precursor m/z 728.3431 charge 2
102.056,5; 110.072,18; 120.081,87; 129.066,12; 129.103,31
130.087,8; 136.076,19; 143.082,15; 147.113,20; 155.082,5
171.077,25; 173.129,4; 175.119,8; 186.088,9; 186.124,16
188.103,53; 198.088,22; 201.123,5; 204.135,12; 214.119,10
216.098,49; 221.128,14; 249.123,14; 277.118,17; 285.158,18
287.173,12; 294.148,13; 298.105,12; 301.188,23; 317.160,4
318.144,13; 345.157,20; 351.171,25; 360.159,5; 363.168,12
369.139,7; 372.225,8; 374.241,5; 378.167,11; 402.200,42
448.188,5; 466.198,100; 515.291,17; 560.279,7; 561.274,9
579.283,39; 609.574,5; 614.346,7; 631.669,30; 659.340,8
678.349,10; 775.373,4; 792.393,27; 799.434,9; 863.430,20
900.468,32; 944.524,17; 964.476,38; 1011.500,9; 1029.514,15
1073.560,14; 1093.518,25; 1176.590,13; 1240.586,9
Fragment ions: y1 147.113, y2 204.135, y4 466.198, y5 579.283, y12 1240.586, b2 216.098, y1-H2O 129.103, y1-NH3 130.087, y2-H2O 186.124, y4-CH4SO 402.200, y4-H2O 448.188, y5-H2O 561.274, y12-CH4SO 1176.590, b2-H2O 198.088, a2 188.103, imm(E) 102.056, imm(F) 120.081
Putative peptide: NTAGAFVESLM[Oxidation]DGK
Probability: 90%
Mods: oxidation on M11
Calculated mass: 1454.6711 Da
Matched intensity: 44%
Source protein: Uncharacterized protein (Tb10.406.0160, Q389Q5)
Location: 998-1011
Residues the ladder does not order: N1-T2, A3-S9, M11-D12

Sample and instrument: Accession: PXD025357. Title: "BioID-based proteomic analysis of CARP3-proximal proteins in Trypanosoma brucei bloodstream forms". The origin of the sample is Trypanosoma brucei. Conditions of this sample: material: cells; time: bloodstream form. The protease here was trypsin. The spectra were recorded on Q Exactive. Peaks come from MaxQuant's processed lists, in which most multiply charged fragments are given as 1+.